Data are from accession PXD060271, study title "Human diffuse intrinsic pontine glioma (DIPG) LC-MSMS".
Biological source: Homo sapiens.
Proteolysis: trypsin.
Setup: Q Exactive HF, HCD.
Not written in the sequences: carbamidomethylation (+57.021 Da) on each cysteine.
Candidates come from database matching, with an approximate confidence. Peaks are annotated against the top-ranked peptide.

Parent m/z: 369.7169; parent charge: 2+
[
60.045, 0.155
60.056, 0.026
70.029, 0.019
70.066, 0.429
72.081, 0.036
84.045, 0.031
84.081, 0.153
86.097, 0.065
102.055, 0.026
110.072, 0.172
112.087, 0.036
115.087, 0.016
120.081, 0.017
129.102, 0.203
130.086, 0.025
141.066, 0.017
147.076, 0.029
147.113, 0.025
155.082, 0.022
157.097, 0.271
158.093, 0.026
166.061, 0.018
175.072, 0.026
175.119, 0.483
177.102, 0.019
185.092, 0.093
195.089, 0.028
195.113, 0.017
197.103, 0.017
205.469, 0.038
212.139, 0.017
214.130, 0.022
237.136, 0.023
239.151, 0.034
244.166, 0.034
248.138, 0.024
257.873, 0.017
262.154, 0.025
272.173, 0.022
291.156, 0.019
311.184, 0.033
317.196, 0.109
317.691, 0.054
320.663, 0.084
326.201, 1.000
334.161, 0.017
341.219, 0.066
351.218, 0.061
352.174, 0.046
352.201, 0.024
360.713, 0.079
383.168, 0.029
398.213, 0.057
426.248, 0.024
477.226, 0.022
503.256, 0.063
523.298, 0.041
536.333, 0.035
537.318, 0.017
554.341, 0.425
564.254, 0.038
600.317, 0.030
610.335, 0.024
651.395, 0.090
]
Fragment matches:
147.113 y1
244.166 y2
341.219 y3
554.341 y5
651.395 y6
326.201 y6²⁺
185.092 b2
398.213 b4
248.138 b5²⁺
129.102 y1-H2O
130.086 y1-NH3
537.318 y5-NH3
317.691 y6-NH3²⁺
60.045 a1
157.097 a2
360.713 prec-H2O²⁺
155.082 int. PG
195.113 int. PP
214.130 int. GR
311.184 int. PGR
70.066 Imm-P
84.081 Imm-K-NH3
112.087 Imm-R-NH3
Top candidate: SPGRPPK
Match confidence: 95%
Other candidates: -
Molecular formula: C32H55N11O9
Calculated monoisotopic mass: 737.4184 Da
Cleavages seen: 5 of 6
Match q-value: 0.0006
Species: Homo sapiens
Observed mass: 737.419 Da